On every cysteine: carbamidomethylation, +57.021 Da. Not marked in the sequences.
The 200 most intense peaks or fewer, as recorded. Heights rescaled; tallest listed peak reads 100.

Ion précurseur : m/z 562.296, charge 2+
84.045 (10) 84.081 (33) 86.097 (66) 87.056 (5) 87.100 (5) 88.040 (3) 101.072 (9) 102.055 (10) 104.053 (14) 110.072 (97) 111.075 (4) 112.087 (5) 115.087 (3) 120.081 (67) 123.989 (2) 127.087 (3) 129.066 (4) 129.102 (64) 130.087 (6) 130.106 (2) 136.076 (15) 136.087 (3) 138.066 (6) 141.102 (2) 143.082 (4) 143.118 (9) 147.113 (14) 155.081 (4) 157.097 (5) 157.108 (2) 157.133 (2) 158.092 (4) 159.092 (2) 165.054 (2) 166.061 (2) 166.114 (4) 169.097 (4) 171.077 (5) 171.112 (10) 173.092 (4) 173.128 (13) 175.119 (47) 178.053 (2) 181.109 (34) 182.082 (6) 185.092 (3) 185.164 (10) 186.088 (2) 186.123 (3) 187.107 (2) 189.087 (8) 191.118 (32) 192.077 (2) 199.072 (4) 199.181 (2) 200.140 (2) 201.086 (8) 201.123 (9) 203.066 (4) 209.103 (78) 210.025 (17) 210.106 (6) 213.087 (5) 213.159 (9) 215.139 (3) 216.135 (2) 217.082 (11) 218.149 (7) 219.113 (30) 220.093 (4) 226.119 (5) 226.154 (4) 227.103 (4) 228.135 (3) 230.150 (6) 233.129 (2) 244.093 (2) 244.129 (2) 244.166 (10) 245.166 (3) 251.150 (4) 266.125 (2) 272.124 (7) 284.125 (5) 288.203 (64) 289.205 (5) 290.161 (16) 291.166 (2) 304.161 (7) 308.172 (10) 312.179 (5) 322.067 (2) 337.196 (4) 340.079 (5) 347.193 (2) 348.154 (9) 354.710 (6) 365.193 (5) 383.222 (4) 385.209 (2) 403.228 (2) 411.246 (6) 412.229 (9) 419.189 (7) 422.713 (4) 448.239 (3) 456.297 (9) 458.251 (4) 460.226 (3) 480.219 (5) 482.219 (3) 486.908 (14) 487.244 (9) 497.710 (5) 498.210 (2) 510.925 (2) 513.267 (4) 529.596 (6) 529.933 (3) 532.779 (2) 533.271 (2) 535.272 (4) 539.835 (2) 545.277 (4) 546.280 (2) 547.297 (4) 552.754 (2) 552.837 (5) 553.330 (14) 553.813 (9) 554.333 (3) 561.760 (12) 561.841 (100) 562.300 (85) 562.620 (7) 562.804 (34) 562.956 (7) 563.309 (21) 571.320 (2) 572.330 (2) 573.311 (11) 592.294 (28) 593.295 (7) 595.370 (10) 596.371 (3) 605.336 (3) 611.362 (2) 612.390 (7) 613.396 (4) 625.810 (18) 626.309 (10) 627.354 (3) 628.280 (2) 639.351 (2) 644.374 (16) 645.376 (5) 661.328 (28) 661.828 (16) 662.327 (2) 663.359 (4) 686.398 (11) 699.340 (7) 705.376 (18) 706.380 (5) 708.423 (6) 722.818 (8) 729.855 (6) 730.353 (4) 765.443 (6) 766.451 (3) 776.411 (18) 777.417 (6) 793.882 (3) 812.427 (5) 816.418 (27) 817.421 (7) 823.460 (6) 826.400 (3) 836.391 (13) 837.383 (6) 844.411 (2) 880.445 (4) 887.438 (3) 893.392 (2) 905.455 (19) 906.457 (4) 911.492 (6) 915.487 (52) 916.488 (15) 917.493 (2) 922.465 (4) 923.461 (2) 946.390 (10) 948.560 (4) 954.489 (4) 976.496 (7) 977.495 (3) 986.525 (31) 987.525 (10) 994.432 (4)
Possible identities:
1. HAVGDQLDLR (99%)
Mods: none
Chemical formula: C47H78N16O16
Bonds covered: 8 of 9
From protein: Envoplakin (EVPL, Q92817)
Species: Homo sapiens
Measured neutral mass: 1122.577 Da
Order not fixed by the main ion series: Q6-L7
Identified fragments: 84.045 -> imm. Q-NH3 | 86.097 -> imm. L/I | 87.100 -> imm. L/I iso1 | 88.040 -> imm. D | 101.072 -> imm. Q | 110.072 -> imm. H | 111.075 -> imm. H iso1 | 112.087 -> imm. R-NH3 | 157.108 -> y1-H2O | 158.092 -> y1-NH3 | 175.119 -> y1 | 181.109 -> a2 | 209.103 -> b2 | 210.106 -> b2 iso1 | 228.135 -> int(AVG) | 272.124 -> int(VGD) | 288.203 -> y2 | 289.205 -> y2 iso1 | 290.161 -> b3-H2O | 291.166 -> b3-H2O iso1 | 308.172 -> b3 | 337.196 -> a4 | 365.193 -> b4 | 403.228 -> y3 | 458.251 -> y8^2+ | 480.219 -> b5 | 562.300 -> p^2+ | 562.804 -> p^2+ iso1 | 563.309 -> p^2+ iso2 | 627.354 -> y5-NH3 | 644.374 -> y5 | 645.376 -> y5 iso1 | 816.418 -> y7 | 817.421 -> y7 iso1 | 836.391 -> b8 | 915.487 -> y8 | 916.488 -> y8 iso1 | 917.493 -> y8 iso2 | 986.525 -> y9 | 987.525 -> y9 iso1

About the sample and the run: Sample species: Homo sapiens. The sample: material: lung tissue; clinical group: lung adenocarcinoma tumor; method: nanoLC-MS/MS, Q Exactive Plus, data-dependent, label-free. Fragmentation by HCD.